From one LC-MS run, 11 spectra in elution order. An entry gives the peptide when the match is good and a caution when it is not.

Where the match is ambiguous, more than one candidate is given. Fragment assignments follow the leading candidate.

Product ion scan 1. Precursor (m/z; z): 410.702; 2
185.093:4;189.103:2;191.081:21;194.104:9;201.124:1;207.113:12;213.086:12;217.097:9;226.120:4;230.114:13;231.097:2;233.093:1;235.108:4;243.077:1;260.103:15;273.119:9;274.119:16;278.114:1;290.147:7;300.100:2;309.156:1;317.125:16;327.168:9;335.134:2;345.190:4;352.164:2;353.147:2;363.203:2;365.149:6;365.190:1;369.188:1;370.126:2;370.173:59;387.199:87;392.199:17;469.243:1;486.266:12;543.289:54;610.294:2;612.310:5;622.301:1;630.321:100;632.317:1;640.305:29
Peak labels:
y2+ +DR	290.147
y3+ +P	387.199
y4+ +V	486.266
y5+ +G	543.289
y6+ +S	630.321
b1+ +[Carbamyl]-F	191.081
b2+ +S	278.114
b3+ +G	335.134
y2-NH3+	273.119
y3-H2O+	369.188
y3-NH3+	370.173
y4-NH3+	469.243
y6-H2O+	612.310
b2-H2O+	260.103
b3-H2O+	317.125
int(PD-CO)	185.093
int(PD)	213.086
Plausible peptides:
1) [Carbamyl]-FSGVPDR (confidence 90%)
Share of listed intensity explained: 72% | Precursor neutral mass: 819.389 Da | Order not fixed by the main ion series: D6-R7

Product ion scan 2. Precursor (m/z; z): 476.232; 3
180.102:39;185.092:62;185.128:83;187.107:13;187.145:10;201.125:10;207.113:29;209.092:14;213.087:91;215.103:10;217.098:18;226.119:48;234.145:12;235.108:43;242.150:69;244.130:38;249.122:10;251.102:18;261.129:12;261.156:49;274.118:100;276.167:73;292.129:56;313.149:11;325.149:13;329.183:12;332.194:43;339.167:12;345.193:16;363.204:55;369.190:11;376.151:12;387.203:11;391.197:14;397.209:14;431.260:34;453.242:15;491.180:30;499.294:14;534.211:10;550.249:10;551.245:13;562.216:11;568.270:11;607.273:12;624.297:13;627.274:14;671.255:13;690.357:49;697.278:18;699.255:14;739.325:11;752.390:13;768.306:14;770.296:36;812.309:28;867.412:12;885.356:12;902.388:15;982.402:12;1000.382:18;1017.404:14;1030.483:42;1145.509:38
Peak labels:
y2+ +NK	261.156
y3+ +A	332.194
y4+ +V	431.260
y5+ +D[Cation:Na]	568.270
y7+ +AL	752.390
y8+ +D	867.412
y9+ +Y	1030.483
y10+ +D	1145.509
b2+ +LA	185.128
b4+ +PD	397.209
y2-NH3+	244.130
y5-NH3+	551.245
int(PDY)	376.151
int(PDYD)	491.180
int(PDYDA)	562.216
Plausible peptides:
1) LAPDYDALDVANK and a sodium ion in place of a proton (+21.982 Da), position not fixed by the fragments (confidence 90%)
Precursor neutral mass: 1425.674 Da

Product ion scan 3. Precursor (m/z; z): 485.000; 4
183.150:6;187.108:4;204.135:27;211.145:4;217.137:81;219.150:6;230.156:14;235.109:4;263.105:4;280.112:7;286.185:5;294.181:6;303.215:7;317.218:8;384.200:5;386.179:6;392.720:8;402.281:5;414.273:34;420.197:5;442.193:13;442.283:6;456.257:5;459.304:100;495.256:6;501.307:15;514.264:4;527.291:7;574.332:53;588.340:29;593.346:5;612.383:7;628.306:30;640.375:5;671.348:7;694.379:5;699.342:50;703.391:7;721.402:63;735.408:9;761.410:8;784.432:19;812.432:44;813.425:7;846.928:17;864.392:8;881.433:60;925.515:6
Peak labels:
y2+ +KR	303.215
y3+ +V	402.281
y4+ +G	459.304
y4++	230.156
y5+ +D	574.332
y6+ +F	721.402
y7+ +C[Carbamidomethyl]	881.433
y15++	846.928
y2-NH3+	286.185
y4-NH3+	442.283
y6-H2O+	703.391
a2+	217.137
int(FD-CO)	235.109
int(FD)	263.105
int(GN[Deamidated]GR)	386.179
int(GRLE)	456.257
Plausible peptides:
1) MLGN[Deamidated]GRLEALC[Carbamidomethyl]FDGVKR (confidence 90%)
Share of listed intensity explained: 52% | Precursor neutral mass: 1935.971 Da | Order not fixed by the main ion series: M1-L2, G3-L10, K16-R17

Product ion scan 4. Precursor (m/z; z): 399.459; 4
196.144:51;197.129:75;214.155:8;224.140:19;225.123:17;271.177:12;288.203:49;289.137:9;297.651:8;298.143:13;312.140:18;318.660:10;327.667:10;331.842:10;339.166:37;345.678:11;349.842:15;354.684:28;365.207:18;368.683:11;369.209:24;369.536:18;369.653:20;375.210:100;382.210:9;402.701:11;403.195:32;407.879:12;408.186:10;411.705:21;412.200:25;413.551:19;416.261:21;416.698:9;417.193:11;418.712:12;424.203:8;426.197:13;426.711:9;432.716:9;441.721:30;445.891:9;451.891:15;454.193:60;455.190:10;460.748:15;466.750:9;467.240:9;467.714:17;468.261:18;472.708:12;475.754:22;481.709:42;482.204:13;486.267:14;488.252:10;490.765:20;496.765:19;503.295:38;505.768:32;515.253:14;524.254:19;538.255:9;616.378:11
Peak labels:
y2+ +LR	288.203
y3+ +Q	416.261
y4+ +S	503.295
y5+ +L	616.378
y7++ +VE[Cation:Ca]	441.721
y8++ +K	505.768
y9+++ +L	375.210
y10+++ +D	413.551
y11+++ +D	451.891
y2-NH3+	271.177
y4-NH3+	486.267
y7-H2O++	432.716
y8-H2O++	496.765
b2-H2O+	224.140
b2-NH3+	225.123
b3-H2O+	339.166
b4-H2O+	454.193
b8-NH3++	481.709
b9-NH3++	538.255
a2+	214.155
Plausible peptides:
1) QLDDLKVELSQLR with a calcium ion in place of two protons (+37.947 Da) (unlocalised) (confidence 90%)
Precursor neutral mass: 1593.807 Da

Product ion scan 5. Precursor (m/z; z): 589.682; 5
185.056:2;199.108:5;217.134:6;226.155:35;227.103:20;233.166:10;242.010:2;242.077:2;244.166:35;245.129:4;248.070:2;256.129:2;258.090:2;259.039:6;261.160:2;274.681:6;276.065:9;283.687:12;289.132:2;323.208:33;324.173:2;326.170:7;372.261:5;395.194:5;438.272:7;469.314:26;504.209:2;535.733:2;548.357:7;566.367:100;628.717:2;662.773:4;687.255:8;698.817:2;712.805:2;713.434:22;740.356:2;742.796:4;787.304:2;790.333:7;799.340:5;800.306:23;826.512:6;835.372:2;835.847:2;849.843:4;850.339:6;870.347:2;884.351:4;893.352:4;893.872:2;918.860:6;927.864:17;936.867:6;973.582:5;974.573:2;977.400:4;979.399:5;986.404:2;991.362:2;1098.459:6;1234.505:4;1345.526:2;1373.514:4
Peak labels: no assignments
Plausible peptides: no reliable match
Precursor neutral mass: 2943.374 Da

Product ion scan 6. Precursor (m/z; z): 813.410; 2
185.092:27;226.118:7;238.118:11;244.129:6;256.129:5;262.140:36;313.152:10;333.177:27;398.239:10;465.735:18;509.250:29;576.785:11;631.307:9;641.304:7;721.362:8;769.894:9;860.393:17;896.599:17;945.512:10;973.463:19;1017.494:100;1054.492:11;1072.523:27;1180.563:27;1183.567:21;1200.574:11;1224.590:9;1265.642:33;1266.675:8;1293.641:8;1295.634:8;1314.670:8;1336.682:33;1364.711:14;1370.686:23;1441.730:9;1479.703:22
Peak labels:
y2+ +DK	262.140
y3+ +A	333.177
y8+	973.463
y9+ +V	1072.523
y10+ +Q	1200.574
y12+ +GL	1370.686
y13+ +A	1441.730
y13++	721.362
y14++ +P	769.894
b2+ +SP	185.092
b3+ +A	256.129
b4+ +G	313.152
b10+	1017.494
b11+ +Y	1180.563
b12+ +L	1293.641
b14+ +AD	1479.703
y2-H2O+	244.129
y10-NH3+	1183.567
b3-H2O+	238.118
a12+	1265.642
int(PAG)	226.118
int(GLQV)	398.239
Plausible peptides:
1) SPAGLQVLNDYLADK + a sodium ion in place of a proton (+21.982 Da) (site open) (confidence 90%)
Precursor neutral mass: 1624.805 Da

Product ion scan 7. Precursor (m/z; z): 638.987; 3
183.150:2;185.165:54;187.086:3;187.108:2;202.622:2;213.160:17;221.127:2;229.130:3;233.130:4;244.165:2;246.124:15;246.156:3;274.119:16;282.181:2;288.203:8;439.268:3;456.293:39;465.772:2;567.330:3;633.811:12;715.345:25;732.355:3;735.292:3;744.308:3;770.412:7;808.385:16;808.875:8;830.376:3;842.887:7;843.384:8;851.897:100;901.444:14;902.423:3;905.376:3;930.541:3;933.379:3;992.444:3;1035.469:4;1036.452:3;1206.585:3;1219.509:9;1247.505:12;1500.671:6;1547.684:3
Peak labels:
y2+ +AR	246.156
y4+ +PI	456.293
y7+ +GQE	770.412
y11++	633.811
y12++ +Y	715.345
y13++ +W	808.385
y14++ +S	851.897
y15++ +V	901.444
b2+ +LV	213.160
y2-NH3+	229.130
y4-NH3+	439.268
y5-H2O+	567.330
y9-NH3+	1035.469
y14-H2O++	842.887
y14-NH3++	843.384
b3-H2O+	282.181
a2+	185.165
int(VS)	187.108
int(SW-CO)	246.124
int(SW)	274.119
Plausible peptides:
1) LVSWYTLMEGQEPIAR + a sodium ion in place of a proton (+21.982 Da) (site open) (confidence 90%)
Precursor neutral mass: 1913.939 Da

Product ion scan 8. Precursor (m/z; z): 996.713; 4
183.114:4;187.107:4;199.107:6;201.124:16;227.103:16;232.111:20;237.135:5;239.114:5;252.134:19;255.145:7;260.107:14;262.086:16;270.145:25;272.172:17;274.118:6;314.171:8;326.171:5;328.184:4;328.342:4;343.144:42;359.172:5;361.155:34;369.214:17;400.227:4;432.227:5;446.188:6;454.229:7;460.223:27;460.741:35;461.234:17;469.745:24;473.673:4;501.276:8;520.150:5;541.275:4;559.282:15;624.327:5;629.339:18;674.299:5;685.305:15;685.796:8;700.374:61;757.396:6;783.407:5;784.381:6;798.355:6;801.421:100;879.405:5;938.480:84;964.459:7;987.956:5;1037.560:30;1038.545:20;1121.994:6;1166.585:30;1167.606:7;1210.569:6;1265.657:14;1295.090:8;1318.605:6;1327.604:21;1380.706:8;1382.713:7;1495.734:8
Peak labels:
y2+ +PR	272.172
y3+ +Q	400.227
y4+ +T	501.276
y5+ +Q	629.339
y6+ +A	700.374
y7+ +T	801.421
y8+ +H	938.480
y8++	469.745
y9+ +V	1037.560
y10+ +E	1166.585
y11+ +V	1265.657
y12+ +D	1380.706
y13+ +D	1495.734
y16++ +WFV	964.459
b2+ +VT	201.124
b3+ +C[Carbamidomethyl]	361.155
b4+ +V	460.223
b5+ +V	559.282
b12++	685.305
b14++ +PE	798.355
b19++	1121.994
y2-NH3+	255.145
y7-H2O+	783.407
y7-NH3+	784.381
y8-H2O++	460.741
y8-NH3++	461.234
y11-H2O++	624.327
b2-H2O+	183.114
b3-H2O+	343.144
b5-H2O+	541.275
a4+	432.227
int(PE-CO)	199.107
int(PE)	227.103
int(C[Carbamidomethyl]V-CO)	232.111
int(VH)	237.135
int(HT)	239.114
int(C[Carbamidomethyl]V)	260.107
int(TC[Carbamidomethyl])	262.086
int(SW)	274.118
int(PEV)	326.171
int(VEV)	328.184
int(C[Carbamidomethyl]VV)	359.172
int(SKDD)	446.188
int(PEVQ)	454.229
Plausible peptides:
1) VTC[Carbamidomethyl]VVVDISKDDPEVQFSWFVDDVEVHTAQTQPR and a calcium ion in place of two protons (+37.947 Da), position not fixed by the fragments (confidence 90%)
Precursor neutral mass: 3982.823 Da

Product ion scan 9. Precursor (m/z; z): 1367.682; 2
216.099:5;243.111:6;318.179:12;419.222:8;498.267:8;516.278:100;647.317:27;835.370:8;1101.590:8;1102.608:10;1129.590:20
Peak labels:
y4+	318.179
y5+ +T	419.222
y6+ +P	516.278
y7+ +M	647.317
b2+ +TN	216.099
y6-H2O+	498.267
int(NQ)	243.111
Plausible peptides:
1) TNQLEAINAALLGEDC[Carbamidomethyl]FILMPTGGGK picked at isotope +1 (confidence 50%)
2) TNQLEAIN[Deamidated]AALLGEDC[Carbamidomethyl]FILMPTGGGK (confidence 5%)
3) none of these (confidence 45%)
A deamidated peptide is hard to tell from a heavier isotope of the unmodified one.
Precursor neutral mass: 2733.349 Da (M+1 peak)

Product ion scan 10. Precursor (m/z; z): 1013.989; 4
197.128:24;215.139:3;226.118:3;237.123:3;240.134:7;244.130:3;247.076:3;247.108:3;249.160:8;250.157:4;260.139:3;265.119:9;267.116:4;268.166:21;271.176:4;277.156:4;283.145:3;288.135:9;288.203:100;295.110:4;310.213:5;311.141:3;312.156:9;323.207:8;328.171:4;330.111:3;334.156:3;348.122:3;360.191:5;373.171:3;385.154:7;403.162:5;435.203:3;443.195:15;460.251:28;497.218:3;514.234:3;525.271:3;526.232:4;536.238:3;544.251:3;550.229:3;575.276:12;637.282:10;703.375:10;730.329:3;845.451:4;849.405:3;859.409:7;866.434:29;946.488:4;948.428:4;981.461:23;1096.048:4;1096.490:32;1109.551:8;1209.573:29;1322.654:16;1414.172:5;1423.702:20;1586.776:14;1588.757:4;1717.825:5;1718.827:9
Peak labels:
y2+ +LR	288.203
y4+ +GD	460.251
y5+ +D	575.276
y6+ +K	703.375
y7+ +Y	866.434
y8+ +D	981.461
y9+ +D	1096.490
y10+ +L	1209.573
y11+ +L	1322.654
y12+ +T	1423.702
y13+ +Y	1586.776
y14+ +M	1717.825
y14++	859.409
b3+ +APV	268.166
b5+ +MD	514.234
b8+ +TWF	948.428
y2-NH3+	271.176
y7-NH3+	849.405
b3-H2O+	250.157
int(PV)	197.128
int(IT)	215.139
int(TY-CO)	237.123
int(KD)	244.130
int(MD)	247.076
int(TY-H2O)	247.108
int(YI-CO)	249.160
int(TW-CO)	260.139
int(TY)	265.119
int(YM-CO)	267.116
int(YI)	277.156
int(FY-CO)	283.145
int(TW)	288.135
int(YM)	295.110
int(PVL)	310.213
int(FY)	311.141
int(DPV)	312.156
int(PVM)	328.171
int(MDT-H2O)	330.111
int(WF)	334.156
int(MDT)	348.122
int(EKD)	373.171
int(DTW)	403.162
int(TWF)	435.203
int(PVMD)	443.195
int(WFY)	497.218
int(FYIT)	525.271
int(YEKD)	536.238
int(DTWF)	550.229
y14+ isotope	1718.827
Plausible peptides:
1) APVMDTWFYITYEKDPVLYMYTLLDDYKDGDLR picked at isotope +3 (confidence 90%)
Share of listed intensity explained: 87% | Precursor neutral mass: 4051.927 Da (M+3 peak) | Order not fixed by the main ion series: A1-V3, M4-D5, T6-F8, Y9-Y19, G30-D31, L32-R33

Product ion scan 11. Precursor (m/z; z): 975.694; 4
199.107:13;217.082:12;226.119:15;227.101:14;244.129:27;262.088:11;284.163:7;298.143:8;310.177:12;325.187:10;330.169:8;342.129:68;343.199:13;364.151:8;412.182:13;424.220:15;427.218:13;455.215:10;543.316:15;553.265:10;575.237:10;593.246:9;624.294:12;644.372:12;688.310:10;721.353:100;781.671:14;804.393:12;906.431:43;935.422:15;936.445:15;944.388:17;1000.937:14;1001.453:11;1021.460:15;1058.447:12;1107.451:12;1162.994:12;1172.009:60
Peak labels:
y2+ +YK	310.177
y3+ +N	424.220
y4+ +E	553.265
y5+ +A	624.294
y6+ +P	721.353
y8+ +GQ	906.431
y15++	944.388
y16++ +I	1000.937
y17++ +D	1058.447
b2+ +DK	244.129
b3+ +V	343.199
b5+ +SL	543.316
b6+ +T	644.372
b7+ +C[Carbamidomethyl]	804.393
b8+ +M	935.422
y19-NH3++	1162.994
b2-H2O+	226.119
b2-NH3+	227.101
b3-H2O+	325.187
int(TD)	217.082
int(TC[Carbamidomethyl])	262.088
int(ITD)	330.169
int(PED)	342.129
int(TDF)	364.151
int(PAEN)	412.182
int(PEDI)	455.215
Plausible peptides:
1) DKVSLTC[Carbamidomethyl]MITDFFPEDITVEWQWNGQPAENYK with a calcium ion in place of two protons (+37.947 Da) (unlocalised) (confidence 40%)
2) none of these (confidence 60%)
Precursor neutral mass: 3898.747 Da

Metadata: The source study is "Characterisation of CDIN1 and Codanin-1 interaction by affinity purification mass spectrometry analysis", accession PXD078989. Sample from Homo sapiens. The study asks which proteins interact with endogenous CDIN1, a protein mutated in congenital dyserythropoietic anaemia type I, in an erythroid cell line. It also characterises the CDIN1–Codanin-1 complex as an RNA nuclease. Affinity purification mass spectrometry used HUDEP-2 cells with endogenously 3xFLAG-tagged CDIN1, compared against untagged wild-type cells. Experimental condition: strain: HUDEP-2. Cleaved with trypsin. MS instrument: Q Exactive | fragmentation: HCD.